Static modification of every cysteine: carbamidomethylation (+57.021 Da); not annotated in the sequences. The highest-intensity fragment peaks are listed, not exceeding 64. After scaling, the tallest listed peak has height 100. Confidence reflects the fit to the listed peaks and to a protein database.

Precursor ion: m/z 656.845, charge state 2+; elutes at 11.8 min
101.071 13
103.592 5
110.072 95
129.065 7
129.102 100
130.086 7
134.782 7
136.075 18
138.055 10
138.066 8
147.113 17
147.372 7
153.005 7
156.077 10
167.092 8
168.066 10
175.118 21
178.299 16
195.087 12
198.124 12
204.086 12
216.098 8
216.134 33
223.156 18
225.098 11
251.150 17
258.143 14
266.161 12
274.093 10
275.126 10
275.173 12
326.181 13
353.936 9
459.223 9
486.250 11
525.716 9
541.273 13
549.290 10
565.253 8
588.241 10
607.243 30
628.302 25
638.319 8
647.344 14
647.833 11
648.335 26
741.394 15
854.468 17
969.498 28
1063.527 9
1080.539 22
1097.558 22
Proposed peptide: SKQDLLSHEQK (very strong, 99%)
Modified residues: none | Chemical formula: C55H93N17O20 | Calculated monoisotopic mass: 1311.6783 Da | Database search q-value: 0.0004 | Organism: Homo sapiens | Measured neutral mass: 1311.675 Da
Annotated peaks: y1 +K 147.113; y2 +Q 275.173; y4 +HE 541.273; y5 +S 628.302; y6 +L 741.394; y7 +L 854.468; y8 +D 969.498; y9 +Q 1097.558; y9^2+ 549.290; b2 +SK 216.134; b4 +QD 459.223; y1-H2O 129.102; y1-NH3 130.086; y2-NH3 258.143; y9-NH3 1080.539; b2-H2O 198.124; b3-H2O 326.181; precursor-H2O^2+ 647.833; precursor-NH3^2+ 648.335; internal-SH 225.098; immonium Q 101.071; immonium H 110.072

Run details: The sample was prepared from Homo sapiens. Sample conditions: material: sperm; extract: acid-extracted protamines, gel bands of protamine 1 and 2. The proteins were cleaved with trypsin. Data acquired on Orbitrap Fusion Lumos.